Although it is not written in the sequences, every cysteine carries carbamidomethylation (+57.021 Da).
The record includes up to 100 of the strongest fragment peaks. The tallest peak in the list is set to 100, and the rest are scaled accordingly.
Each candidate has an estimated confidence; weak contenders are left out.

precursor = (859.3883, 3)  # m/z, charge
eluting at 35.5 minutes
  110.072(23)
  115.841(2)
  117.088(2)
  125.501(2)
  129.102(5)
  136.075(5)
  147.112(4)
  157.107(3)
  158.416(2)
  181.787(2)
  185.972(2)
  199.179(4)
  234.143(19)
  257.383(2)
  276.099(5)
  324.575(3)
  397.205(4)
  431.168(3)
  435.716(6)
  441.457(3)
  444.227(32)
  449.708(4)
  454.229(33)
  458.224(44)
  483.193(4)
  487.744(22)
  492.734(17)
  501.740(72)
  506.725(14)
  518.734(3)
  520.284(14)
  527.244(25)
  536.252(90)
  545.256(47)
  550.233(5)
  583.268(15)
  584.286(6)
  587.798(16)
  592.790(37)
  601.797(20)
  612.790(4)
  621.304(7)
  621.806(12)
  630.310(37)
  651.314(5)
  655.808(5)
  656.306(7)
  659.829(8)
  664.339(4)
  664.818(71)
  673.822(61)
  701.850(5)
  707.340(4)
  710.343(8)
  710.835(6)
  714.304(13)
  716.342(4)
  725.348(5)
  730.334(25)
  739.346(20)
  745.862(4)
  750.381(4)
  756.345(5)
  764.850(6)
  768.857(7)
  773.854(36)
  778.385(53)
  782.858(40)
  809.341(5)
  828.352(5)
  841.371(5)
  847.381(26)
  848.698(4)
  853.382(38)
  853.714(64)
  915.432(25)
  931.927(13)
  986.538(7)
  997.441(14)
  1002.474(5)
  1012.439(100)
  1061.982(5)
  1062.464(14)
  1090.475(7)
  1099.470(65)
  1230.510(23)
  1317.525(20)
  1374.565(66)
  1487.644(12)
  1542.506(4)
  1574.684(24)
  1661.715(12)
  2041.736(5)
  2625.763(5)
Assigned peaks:
1012.439 y9
536.252 b10-H2O^2
501.740 b9^2
664.818 b13-H2O^2
1374.565 y13
1099.470 y10
853.714 p-NH3^3
673.822 b13^2
778.385 b7
545.256 b10^2
458.224 b8^2
782.858 b15^2
853.382 p-H2O^3
592.790 b11-H2O^2
630.310 b12^2
773.854 b15-H2O^2
454.229 y4
730.334 b14-H2O^2
915.432 b8
1574.684 y15
110.072 imm H
1230.510 y11
739.346 b14^2
601.797 b11^2
1317.525 y12
234.143 y2
492.734 b9-H2O^2
583.268 y5
506.725 y9^2
520.284 b4
997.441 b19^2
714.304 y6
931.927 b18^2
1487.644 y14
1661.715 y16
1090.475 b21^2
621.304 b12-H2O^2
129.102 y1-H2O
1002.474 b9
550.233 y10^2
828.352 y7
276.099 internal GSM
136.075 imm Y
449.708 b8-NH3^2
664.339 b6
397.205 y3
147.112 y1
Call: RSYIGSNHSSLGSMSPSNMEGYSK
Conf.: 99%
Alternative assignments: nothing close
Modifications: none
Calculated mass: 2575.1431 Da
Mass error: -0.0 ppm
Protein: Coxsackievirus and adenovirus receptor (CXADR, P78310)
Taxon: Homo sapiens
Neutral mass: 2575.143 Da

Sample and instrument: Material from Homo sapiens was analysed. The spectra were recorded with HCD fragmentation.